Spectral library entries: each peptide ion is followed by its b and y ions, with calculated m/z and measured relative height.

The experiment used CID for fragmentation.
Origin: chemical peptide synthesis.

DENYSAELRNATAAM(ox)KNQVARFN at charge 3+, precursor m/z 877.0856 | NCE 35
848.437: 999 <y7>
1054.537: 481 <y19^2>
753.845: 407 <b14^2>
854.439: 370 <y15^2>
359.120: 296 <b3>
734.394: 259 <y6>
827.362: 259 <b15^2>
507.267: 222 <y4>
976.532: 222 <y8>
1364.608: 185 <b12>
606.336: 148 <y5>
719.367: 148 <y13^2>
809.295: 148 <b7>
1011.021: 148 <y18^2>
1012.461: 148 <b18^2>
1078.480: 148 <b9>
1136.069: 148 <y20^2>
488.770: 111 <y8^2>
522.183: 111 <b4>
597.806: 111 <y10^2>
632.284: 111 <b11^2>
910.981: 111 <y16^2>
975.502: 111 <y17^2>
1192.523: 111 <b10>
1194.605: 111 <y10>
1263.560: 111 <b11>
1265.642: 111 <y11>
1366.690: 111 <y12>
1435.645: 111 <b13>
1506.682: 111 <b14>
436.230: 74 <y3>
562.287: 74 <y9^2>
633.325: 74 <y11^2>
682.807: 74 <b12^2>
683.848: 74 <y12^2>
718.326: 74 <b13^2>
776.388: 74 <y14^2>
948.431: 74 <b17^2>
1061.995: 74 <b19^2>
1123.568: 74 <y9>
539.744: 37 <b9^2>
596.765: 37 <b10^2>
680.252: 37 <b6>
1097.513: 37 <b20^2>
1175.564: 37 <b21^2>
1249.098: 37 <b22^2>
1437.727: 37 <y13>
1653.717: 37 <b15>

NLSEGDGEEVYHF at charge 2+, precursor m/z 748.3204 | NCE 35
1052.432: 999 <y9>
466.208: 579 <y3>
1268.507: 490 <y11>
880.384: 430 <y7>
565.277: 420 <y4>
634.757: 320 <y11^2>
931.364: 300 <b9>
995.411: 290 <y8>
694.320: 270 <y5>
526.720: 260 <y9^2>
665.781: 260 <b12^2>
673.279: 260 <b7>
823.362: 230 <y6>
315.166: 220 <b3>
616.257: 190 <b6>
444.209: 180 <b4>
1181.475: 160 <y10>
1030.432: 140 <b10>
228.134: 130 <b2>
303.145: 110 <y2>
501.230: 80 <b5>
802.321: 70 <b8>
591.241: 40 <y10^2>
498.209: 30 <y8^2>
1330.555: 30 <b12>

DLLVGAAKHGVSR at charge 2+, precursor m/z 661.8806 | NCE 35
882.490: 999 <y9>
555.300: 799 <y5>
604.367: 529 <y12^2>
491.283: 480 <y10^2>
547.825: 420 <y11^2>
981.559: 340 <y10>
342.202: 330 <b3>
754.432: 320 <y7>
418.241: 310 <y4>
683.395: 300 <y6>
441.271: 250 <b4>
229.118: 230 <b2>
640.366: 200 <b7>
825.469: 180 <y8>
569.329: 120 <b6>
1061.610: 80 <b11>
531.309: 70 <b11^2>
262.151: 60 <y2>
498.292: 60 <b5>
413.238: 50 <y8^2>
361.219: 40 <y3>
962.542: 40 <b10>
1094.643: 40 <y11>
481.775: 30 <b10^2>
768.461: 30 <b8>
1148.642: 30 <b12>
384.734: 20 <b8^2>
453.264: 20 <b9^2>
574.825: 10 <b12^2>
905.520: 10 <b9>

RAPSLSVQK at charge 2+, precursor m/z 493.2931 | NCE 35
711.415: 999 <b7>
839.473: 929 <b8>
612.346: 400 <b6>
525.314: 210 <b5>
275.171: 140 <y2>
461.272: 140 <y4>
829.478: 110 <y8>
758.441: 90 <y7>
147.113: 80 <y1>
228.146: 70 <b2>
374.240: 70 <y3>
412.230: 50 <b4>
306.677: 30 <b6^2>
420.240: 20 <b8^2>
574.356: 20 <y5>
661.388: 20 <y6>
325.198: 10 <b3>
379.724: 10 <y7^2>

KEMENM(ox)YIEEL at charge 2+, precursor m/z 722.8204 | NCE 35
657.273: 999 <b10^2>
1055.454: 470 <b8>
1184.496: 250 <b9>
942.370: 200 <b7>
1056.455: 200 <y8>
592.752: 180 <b9^2>
666.334: 120 <y5>
779.306: 100 <b6>
390.187: 90 <y3>
503.271: 70 <y4>
528.230: 60 <b8^2>
1313.539: 50 <b10>
261.145: 40 <y2>
389.185: 40 <b3>
471.688: 20 <b7^2>
927.413: 20 <y7>

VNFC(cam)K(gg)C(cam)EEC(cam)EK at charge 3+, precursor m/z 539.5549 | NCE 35
702.273: 999 <y9^2>
759.294: 210 <y10^2>
628.739: 110 <y8^2>
694.271: 90 <y5>
214.119: 80 <b2>
565.229: 80 <y4>
427.655: 70 <y6^2>
548.724: 70 <y7^2>
854.302: 50 <y6>
436.186: 40 <y3>
521.218: 40 <b4>
361.187: 30 <b3>
276.155: 20 <y2>
382.181: 20 <b5^2>
462.197: 20 <b6^2>
526.718: 20 <b7^2>
591.239: 20 <b8^2>
735.776: 10 <b10^2>
763.356: 10 <b5>

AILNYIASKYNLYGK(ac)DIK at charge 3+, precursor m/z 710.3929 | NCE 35
765.414: 999 <y6>
916.483: 859 <y15^2>
602.351: 569 <y5>
973.025: 529 <y16^2>
777.930: 519 <y13^2>
685.869: 470 <y11^2>
992.541: 430 <y8>
682.882: 380 <b12^2>
721.388: 280 <y12^2>
859.462: 270 <y14^2>
878.498: 270 <y7>
575.319: 250 <b5>
642.353: 220 <y10^2>
688.403: 220 <b6>
626.340: 170 <b11^2>
974.567: 150 <b9>
764.414: 110 <b13^2>
496.774: 100 <y8^2>
383.211: 90 <y6^2>
1137.630: 90 <b10>
487.787: 80 <b9^2>
759.440: 80 <b7>
260.197: 70 <y2>
298.213: 60 <b3>
439.753: 60 <y7^2>
545.329: 60 <y4>
846.472: 60 <b8>
935.491: 60 <b16^2>
1155.604: 60 <y9>
1251.673: 60 <b11>
412.255: 50 <b4>
578.306: 50 <y9^2>
1364.757: 50 <b12>
375.224: 40 <y3>
569.319: 40 <b10^2>
792.925: 30 <b14^2>
1029.567: 10 <y17^2>